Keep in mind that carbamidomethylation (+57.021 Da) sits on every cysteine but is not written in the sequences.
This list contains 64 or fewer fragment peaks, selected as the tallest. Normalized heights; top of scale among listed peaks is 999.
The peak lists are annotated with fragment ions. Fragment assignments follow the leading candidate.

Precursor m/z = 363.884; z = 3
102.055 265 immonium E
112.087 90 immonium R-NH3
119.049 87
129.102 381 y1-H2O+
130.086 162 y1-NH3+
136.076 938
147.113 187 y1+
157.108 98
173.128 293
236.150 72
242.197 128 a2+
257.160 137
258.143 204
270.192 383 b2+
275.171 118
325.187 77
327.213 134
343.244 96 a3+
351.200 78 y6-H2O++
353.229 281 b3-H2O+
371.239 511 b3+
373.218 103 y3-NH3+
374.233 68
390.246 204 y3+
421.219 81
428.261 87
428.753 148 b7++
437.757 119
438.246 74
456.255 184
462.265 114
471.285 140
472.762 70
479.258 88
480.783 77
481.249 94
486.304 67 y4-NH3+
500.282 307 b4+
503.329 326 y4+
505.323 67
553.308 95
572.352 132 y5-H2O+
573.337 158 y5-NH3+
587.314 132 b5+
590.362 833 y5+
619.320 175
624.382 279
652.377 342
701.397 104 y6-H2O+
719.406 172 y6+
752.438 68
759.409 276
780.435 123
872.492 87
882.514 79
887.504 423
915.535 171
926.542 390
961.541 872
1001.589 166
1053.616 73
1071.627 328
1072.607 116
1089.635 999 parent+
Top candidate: RLTESLRSK, probability 99%
PTMs: none
Elemental formula: C45H84N16O15
Calculated monoisotopic mass: 1088.6302 Da
Intensity explained: 46%
Backbone bonds with an ion: 7 of 8
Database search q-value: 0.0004
Organism: Homo sapiens
Residues whose order the peaks leave open: R1-L2

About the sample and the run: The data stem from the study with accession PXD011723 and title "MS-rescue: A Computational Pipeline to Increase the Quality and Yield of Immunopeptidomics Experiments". Material from Homo sapiens was analysed. Experimental condition: strain: Jurkat; material: cells; health: T-cell acute lymphoblastic leukemia; treatment: lysis with sodium deoxycholate; dose: 0.25% (w/v); extract: HLA class I immunoprecipitation (W6/32); fraction: pooled even fractions. Proteolytic digestion was not part of the sample preparation. Measurements were performed with Orbitrap Fusion Lumos as the instrument.